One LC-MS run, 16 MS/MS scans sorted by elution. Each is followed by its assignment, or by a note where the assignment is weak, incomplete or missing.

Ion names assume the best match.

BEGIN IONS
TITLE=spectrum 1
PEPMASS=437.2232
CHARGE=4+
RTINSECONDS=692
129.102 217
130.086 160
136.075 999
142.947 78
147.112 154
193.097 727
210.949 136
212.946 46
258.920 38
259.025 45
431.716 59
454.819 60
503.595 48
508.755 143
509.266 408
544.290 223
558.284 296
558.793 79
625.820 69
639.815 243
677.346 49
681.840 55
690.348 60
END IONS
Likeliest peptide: no confident match
Observed mass: 1744.864 Da

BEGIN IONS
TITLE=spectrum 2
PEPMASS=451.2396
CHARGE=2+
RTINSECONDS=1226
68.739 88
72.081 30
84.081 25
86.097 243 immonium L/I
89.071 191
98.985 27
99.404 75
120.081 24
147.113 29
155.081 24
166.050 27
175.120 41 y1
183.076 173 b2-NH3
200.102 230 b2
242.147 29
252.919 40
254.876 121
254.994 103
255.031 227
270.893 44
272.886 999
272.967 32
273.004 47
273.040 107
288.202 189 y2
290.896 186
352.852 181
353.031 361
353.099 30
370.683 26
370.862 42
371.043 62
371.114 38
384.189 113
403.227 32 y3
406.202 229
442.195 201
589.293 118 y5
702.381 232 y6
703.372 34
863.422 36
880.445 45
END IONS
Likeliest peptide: AQLGEDIR
Conf.: fairly high, 85%
Theoretical neutral mass: 900.4665 Da
Observed mass: 900.465 Da

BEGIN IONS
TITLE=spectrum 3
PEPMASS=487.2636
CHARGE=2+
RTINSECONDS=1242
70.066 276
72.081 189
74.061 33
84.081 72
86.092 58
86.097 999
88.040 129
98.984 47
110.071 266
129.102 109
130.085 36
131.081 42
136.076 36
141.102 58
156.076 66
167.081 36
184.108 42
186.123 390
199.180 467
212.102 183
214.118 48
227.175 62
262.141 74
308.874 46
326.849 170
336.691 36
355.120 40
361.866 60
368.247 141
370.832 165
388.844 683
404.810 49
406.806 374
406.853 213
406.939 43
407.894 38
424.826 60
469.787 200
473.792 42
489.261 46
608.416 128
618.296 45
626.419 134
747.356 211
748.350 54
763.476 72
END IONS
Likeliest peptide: no peptide assigned
Observed mass: 972.513 Da

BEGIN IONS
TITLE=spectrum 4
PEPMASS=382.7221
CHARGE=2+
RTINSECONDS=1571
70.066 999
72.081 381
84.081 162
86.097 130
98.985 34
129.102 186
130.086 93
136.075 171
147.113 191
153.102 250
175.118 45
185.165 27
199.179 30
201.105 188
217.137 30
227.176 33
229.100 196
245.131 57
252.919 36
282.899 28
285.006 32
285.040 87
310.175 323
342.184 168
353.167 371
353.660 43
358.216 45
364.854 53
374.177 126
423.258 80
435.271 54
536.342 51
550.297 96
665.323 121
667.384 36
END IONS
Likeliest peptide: unidentified
Observed mass: 763.430 Da

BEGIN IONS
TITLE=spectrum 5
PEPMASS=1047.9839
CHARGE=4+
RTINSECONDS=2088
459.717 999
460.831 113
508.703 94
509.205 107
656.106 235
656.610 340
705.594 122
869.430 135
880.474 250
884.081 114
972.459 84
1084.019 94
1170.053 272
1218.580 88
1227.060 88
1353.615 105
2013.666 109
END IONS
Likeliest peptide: unassigned
Observed mass: 4187.906 Da

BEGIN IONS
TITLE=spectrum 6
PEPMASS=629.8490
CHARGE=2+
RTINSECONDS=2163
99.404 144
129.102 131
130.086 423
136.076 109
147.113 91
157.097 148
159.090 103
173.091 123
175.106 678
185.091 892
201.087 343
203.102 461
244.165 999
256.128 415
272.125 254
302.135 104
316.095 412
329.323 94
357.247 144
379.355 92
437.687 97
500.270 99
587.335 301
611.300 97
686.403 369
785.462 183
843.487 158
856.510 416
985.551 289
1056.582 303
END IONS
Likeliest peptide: no confident match
Observed mass: 1257.683 Da

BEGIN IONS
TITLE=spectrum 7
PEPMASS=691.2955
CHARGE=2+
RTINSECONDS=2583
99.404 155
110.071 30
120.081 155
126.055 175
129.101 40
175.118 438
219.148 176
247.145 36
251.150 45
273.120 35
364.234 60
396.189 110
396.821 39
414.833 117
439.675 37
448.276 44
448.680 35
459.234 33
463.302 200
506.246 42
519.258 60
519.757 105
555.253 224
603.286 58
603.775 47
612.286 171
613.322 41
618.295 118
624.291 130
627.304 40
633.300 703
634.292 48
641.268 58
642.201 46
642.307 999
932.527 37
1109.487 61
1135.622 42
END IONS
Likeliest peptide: none found
Observed mass: 1380.576 Da

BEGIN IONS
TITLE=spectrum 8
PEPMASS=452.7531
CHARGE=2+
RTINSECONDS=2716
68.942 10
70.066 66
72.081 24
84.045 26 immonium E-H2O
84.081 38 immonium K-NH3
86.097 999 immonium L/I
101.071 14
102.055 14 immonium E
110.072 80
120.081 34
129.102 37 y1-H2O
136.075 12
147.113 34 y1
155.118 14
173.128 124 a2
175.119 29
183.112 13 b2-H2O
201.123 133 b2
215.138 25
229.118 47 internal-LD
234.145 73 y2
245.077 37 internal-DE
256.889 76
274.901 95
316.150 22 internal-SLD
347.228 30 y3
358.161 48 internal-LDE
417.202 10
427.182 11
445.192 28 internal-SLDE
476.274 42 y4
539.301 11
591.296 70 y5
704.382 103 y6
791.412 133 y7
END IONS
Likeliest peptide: LSLDELSK
Conf.: high, 99%
Theoretical neutral mass: 903.4913 Da
Observed mass: 903.492 Da

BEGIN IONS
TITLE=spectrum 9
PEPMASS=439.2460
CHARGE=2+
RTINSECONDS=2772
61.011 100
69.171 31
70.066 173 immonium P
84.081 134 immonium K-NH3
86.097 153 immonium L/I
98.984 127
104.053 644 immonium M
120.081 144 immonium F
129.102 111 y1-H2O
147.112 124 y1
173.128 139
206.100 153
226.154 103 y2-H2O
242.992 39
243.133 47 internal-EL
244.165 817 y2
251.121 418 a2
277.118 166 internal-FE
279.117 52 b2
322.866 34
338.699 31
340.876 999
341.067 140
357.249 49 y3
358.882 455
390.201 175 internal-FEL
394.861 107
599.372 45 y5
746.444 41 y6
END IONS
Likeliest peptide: MFELIPK
Conf.: fairly high, 85%
Theoretical neutral mass: 876.4779 Da
Observed mass: 876.477 Da

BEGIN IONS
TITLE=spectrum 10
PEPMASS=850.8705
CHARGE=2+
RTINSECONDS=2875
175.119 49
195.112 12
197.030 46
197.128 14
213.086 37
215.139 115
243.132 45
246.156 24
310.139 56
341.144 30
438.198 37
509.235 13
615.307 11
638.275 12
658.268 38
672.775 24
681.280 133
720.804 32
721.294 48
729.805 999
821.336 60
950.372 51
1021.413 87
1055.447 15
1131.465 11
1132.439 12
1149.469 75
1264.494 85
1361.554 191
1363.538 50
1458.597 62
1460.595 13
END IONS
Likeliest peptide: unidentified
Observed mass: 1699.726 Da

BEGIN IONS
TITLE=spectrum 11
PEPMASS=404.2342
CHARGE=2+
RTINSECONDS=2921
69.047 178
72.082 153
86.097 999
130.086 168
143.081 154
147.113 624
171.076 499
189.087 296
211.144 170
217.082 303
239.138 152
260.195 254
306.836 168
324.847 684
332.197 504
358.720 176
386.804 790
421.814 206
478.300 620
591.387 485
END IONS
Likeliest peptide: no reliable match
Observed mass: 806.454 Da

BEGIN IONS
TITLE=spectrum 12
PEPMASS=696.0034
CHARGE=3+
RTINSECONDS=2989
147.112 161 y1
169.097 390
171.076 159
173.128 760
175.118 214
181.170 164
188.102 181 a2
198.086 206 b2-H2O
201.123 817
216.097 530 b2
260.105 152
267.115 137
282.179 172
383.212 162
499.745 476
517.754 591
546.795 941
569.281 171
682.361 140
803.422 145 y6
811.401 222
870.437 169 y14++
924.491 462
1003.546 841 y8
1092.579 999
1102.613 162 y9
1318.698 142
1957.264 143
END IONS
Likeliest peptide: NTMYMQNTVSLEEELRK
Conf.: fairly high, 90%
Theoretical neutral mass: 2084.9871 Da
Observed mass: 2084.988 Da

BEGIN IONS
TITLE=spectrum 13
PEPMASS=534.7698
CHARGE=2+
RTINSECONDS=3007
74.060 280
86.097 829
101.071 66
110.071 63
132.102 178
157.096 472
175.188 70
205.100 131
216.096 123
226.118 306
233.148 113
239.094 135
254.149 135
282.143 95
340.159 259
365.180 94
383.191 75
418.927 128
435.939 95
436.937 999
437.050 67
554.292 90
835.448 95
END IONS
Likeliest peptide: no peptide assigned
Observed mass: 1067.525 Da

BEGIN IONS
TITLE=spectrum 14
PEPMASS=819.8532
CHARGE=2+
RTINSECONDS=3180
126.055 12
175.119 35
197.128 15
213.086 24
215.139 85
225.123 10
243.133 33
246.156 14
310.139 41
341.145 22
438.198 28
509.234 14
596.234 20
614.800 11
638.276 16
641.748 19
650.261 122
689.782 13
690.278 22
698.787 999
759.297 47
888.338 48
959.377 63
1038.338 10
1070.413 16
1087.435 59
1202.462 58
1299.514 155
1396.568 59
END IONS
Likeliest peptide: unknown
Observed mass: 1637.692 Da

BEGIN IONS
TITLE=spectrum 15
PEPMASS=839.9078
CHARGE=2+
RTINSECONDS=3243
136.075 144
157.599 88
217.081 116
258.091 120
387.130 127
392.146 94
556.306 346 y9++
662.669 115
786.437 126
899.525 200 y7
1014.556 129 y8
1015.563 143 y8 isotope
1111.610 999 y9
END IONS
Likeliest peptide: AMSMFPDRVEPRSR
Conf.: low, 45%
Observed mass: 1677.801 Da

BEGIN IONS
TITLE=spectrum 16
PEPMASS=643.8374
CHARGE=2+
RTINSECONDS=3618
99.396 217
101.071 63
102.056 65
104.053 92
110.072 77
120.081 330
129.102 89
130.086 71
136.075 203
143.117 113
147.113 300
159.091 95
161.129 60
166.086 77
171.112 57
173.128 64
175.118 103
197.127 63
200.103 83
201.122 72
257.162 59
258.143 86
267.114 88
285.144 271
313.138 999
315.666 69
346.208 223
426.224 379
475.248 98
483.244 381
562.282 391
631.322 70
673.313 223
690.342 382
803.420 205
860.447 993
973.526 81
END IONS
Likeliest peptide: no reliable match
Observed mass: 1285.660 Da

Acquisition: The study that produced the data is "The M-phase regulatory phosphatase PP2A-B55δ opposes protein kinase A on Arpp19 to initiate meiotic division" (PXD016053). Material from Xenopus laevis was analysed. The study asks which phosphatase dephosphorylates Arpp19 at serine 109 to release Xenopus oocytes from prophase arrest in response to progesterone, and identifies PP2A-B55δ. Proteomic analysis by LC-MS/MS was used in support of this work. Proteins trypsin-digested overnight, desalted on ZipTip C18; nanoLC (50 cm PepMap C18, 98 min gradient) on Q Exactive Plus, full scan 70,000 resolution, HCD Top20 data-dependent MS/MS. Proteins were cut into peptides with trypsin. The experiment used Q Exactive Plus as its mass spectrometer.